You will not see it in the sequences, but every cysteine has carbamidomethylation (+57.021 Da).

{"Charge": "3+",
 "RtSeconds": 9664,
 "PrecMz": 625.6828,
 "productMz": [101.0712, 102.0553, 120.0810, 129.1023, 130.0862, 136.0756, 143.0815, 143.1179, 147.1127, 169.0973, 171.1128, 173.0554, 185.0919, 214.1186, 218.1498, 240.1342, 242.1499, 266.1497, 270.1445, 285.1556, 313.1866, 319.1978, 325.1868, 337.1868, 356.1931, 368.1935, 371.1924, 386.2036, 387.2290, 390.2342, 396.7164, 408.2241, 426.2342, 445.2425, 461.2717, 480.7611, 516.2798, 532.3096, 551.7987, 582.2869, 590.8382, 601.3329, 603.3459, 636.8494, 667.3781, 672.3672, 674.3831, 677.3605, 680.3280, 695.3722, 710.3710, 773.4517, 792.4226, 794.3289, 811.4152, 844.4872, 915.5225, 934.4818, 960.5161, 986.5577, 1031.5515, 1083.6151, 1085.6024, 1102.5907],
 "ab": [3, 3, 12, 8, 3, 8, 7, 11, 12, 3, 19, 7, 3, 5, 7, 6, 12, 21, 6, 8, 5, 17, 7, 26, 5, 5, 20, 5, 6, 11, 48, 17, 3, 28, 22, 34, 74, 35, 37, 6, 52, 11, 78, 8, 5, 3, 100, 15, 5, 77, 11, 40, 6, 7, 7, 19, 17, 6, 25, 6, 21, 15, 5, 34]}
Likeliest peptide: TPATPGGLPPAAAVAAAAATAK
Confidence: very likely, 85%
Also possible: PTATPGGLPPAAAVAAAAATAK [long shot, 15%]
Mods: none
Calculated mass: 1874.0262 Da
Intensity explained: 70%
Source protein: Poly(U)-binding-splicing factor PUF60 (PUF60, Q9UHX1)
Residues whose order the peaks leave open: T1-A3, P5-G7
Marked peaks (best match): 674.38 y8, 603.35 y7, 695.37 b8, 590.84 y14 2+, 773.45 y9, 532.31 y6, 1102.59 b13, 337.19 internal-PPAA, 960.52 b11, 461.27 y5, 266.15 internal-PPA, 1031.55 b12, 371.19 b4, 171.11 a2, 844.49 y10, 408.22 internal-PPAAA, 915.52 y11, 319.20 y3, 1083.62 y13, 677.36 b8-H2O, 242.15 a3, 147.11 y1, 390.23 y4, 129.10 y1-H2O, 285.16 internal-AAAA, 143.08 internal-AA, 325.19 internal-PGGL, 218.15 y2, 240.13 internal-PAA, 387.23 y9 2+, 582.29 b7, 270.14 b3, 986.56 y12, 792.42 b9, 313.19 internal-AAAV, 667.38 y16-NH3 2+, 214.12 internal-AAA, 169.10 internal-PA, 130.09 y1-NH3

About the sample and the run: Sample origin: Homo sapiens. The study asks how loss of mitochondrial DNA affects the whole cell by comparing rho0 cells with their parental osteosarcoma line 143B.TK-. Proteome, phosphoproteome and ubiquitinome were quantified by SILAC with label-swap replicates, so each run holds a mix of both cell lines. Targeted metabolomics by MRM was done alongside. Peptide fragmentation: HCD.